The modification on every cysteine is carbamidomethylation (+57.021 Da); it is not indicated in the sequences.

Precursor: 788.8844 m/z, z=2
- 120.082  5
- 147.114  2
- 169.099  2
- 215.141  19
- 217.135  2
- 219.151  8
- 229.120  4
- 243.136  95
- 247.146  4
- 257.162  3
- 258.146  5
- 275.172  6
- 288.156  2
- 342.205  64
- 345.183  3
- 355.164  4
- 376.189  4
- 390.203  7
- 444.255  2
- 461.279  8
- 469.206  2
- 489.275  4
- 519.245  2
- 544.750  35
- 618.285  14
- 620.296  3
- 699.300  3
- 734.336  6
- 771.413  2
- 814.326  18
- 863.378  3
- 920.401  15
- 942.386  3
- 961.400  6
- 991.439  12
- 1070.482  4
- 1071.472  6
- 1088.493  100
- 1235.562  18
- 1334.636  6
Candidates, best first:
1. IEVFPAGENTEDQK - almost certain, 99%
Mods: none
Elemental formula: C68H105N17O26
Backbone bonds with an ion: 12 of 13
Protein match: Leucine-rich repeat flightless-interacting protein 1 (LRRFIP1, Q32MZ4)
Location: 337-350
Stretches of unproven order: I1-E2
Peak labels: 1088.493 (y10), 243.136 (b2), 342.205 (b3), 544.750 (y10^2), 215.141 (a2), 1235.562 (y11), 920.401 (y8), 618.285 (y11^2), 991.439 (y9), 461.279 (a4), 219.151 (int VF-CO), 390.203 (y3), 1071.472 (y10-NH3), 275.172 (y2), 1334.636 (y12), 734.336 (y6), 258.146 (y2-NH3), 120.082 (F immonium), 1070.482 (y10-H2O), 489.275 (b4), 247.146 (int VF), 229.120 (int EV), 376.189 (int EVF), 355.164 (int PAGE), 620.296 (y5), 257.162 (y2-H2O), 863.378 (y7), 169.099 (int PA), 147.114 (y1), 519.245 (y4), 469.206 (int PAGEN)

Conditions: Source species: Homo sapiens. Fragmentation technique: HCD.